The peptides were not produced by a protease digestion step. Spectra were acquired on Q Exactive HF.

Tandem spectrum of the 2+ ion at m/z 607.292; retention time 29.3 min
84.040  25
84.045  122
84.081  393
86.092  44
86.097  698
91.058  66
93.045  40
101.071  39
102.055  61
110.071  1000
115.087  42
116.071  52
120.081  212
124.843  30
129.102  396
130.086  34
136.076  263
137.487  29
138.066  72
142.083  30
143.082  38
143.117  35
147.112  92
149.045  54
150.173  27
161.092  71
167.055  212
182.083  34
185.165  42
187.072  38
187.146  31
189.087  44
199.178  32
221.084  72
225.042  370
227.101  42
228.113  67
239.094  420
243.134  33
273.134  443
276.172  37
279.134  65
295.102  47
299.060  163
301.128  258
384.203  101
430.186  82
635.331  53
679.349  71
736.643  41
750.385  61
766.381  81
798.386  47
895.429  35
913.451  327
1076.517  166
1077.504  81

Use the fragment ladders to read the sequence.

Precursor m/z = 607.292, charge = 2+, neutral mass = 1212.569 Da.

y ions in order from the C-terminus, measured from water plus a proton (19.018):
y1 182.083: +163.065 = Y
y2 279.134: +97.051 = P
y ion 679.349: +400.215 = an unresolved gap
y ion 766.381: +87.032 = S
y ion 913.451: +147.070 = F
y ion 1076.517: +163.066 = Y
From: last y ion; to: whole peptide (MH+); difference: 137.06 = H

Combined: HYFS[gap 400.215]PY. These steps give only the mass of each gap.

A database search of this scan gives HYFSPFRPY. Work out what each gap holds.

Gap 400.215 -> PFR (400.222)
Total: 1212.572 Da calculated, 1212.569 Da from the precursor.

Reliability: 0.99
Assignments: 110.071 (immonium H), 120.081 (immonium F), 136.076 (immonium Y), 182.083 (y1), 273.134 (a2), 279.134 (y2), 301.128 (b2), 430.186 (b3-H2O), 679.349 (y5), 766.381 (y6), 895.429 (y7-H2O), 913.451 (y7), 1076.517 (y8)